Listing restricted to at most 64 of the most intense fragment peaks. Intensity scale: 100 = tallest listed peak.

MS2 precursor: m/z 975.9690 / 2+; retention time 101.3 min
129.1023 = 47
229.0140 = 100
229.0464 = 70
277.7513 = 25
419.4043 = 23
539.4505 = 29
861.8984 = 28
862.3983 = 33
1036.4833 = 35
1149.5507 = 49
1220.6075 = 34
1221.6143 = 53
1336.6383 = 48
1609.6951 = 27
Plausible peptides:
* KFLDGNEMTLADC(cam)NLLP, probability 0.90
Taxon: Homo sapiens | Residues whose order the peaks leave open: K1-T9, D12-N14, L16-P17
Fragment ions: 861.8984 (b15^2), 862.3983 (b15^2+i), 1036.4833 (b9), 1149.5507 (b10), 1220.6075 (b11), 1609.6951 (b14)

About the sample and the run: Species: Homo sapiens. Recorded for this sample: material: frontal cortex; clinical group: Alzheimer's disease. The peptides result from digestion with Lys-N. The instrument in this experiment was Orbitrap Eclipse; ions were fragmented by HCD.